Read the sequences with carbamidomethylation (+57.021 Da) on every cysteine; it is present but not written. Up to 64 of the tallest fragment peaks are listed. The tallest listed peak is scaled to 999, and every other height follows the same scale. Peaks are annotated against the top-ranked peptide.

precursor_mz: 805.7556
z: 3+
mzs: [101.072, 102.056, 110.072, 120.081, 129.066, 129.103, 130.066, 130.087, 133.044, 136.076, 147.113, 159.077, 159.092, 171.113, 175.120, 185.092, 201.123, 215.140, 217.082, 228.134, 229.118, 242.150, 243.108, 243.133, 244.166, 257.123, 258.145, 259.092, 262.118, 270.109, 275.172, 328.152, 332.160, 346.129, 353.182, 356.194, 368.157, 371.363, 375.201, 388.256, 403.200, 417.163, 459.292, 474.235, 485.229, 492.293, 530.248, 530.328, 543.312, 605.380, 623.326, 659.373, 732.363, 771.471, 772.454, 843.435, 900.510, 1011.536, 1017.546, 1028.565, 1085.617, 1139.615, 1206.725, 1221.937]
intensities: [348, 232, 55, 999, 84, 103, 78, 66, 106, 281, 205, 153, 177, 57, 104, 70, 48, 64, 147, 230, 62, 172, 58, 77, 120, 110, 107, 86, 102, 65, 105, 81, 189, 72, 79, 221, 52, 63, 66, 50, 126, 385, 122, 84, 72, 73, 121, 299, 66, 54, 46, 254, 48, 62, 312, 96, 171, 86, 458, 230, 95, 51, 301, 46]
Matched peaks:
m/z 147.113: y1
m/z 275.172: y2
m/z 388.256: y3
m/z 459.292: y4
m/z 530.328: y5
m/z 659.373: y6
m/z 772.454: y7
m/z 900.510: y8
m/z 1028.565: y9
m/z 159.077: b2
m/z 417.163: b4
m/z 530.248: b5
m/z 129.103: y1-H2O
m/z 130.087: y1-NH3
m/z 258.145: y2-NH3
m/z 1011.536: y9-NH3
m/z 1139.615: y10-NH3
m/z 270.109: b3-H2O
m/z 215.140: int. EI-CO
m/z 217.082: int. SE
m/z 228.134: int. NL
m/z 242.150: int. LQ
m/z 243.108: int. QN
m/z 243.133: int. EI
m/z 257.123: int. QQ
m/z 259.092: int. EE
m/z 262.118: int. FN
m/z 356.194: int. NLQ
m/z 375.201: int. IFN
m/z 101.072: immonium Q
m/z 102.056: immonium E
m/z 120.081: immonium F
Call: ASEEIFNLQNLQQQLEAALQK, 99%
Cleavages seen: 12 of 20
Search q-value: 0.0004
Species: Trypanosoma brucei
Precursor neutral mass: 2414.245 Da
Residues the ladder does not order: A1-S2, F6-Q12

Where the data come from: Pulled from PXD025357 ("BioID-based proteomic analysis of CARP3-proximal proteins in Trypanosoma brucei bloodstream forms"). Derived from Trypanosoma brucei. Sample details: material: cells; time: bloodstream form. Proteins were proteolysed with trypsin. Acquired on Q Exactive. Charge deconvolution was applied to those fragments whose charge was readable.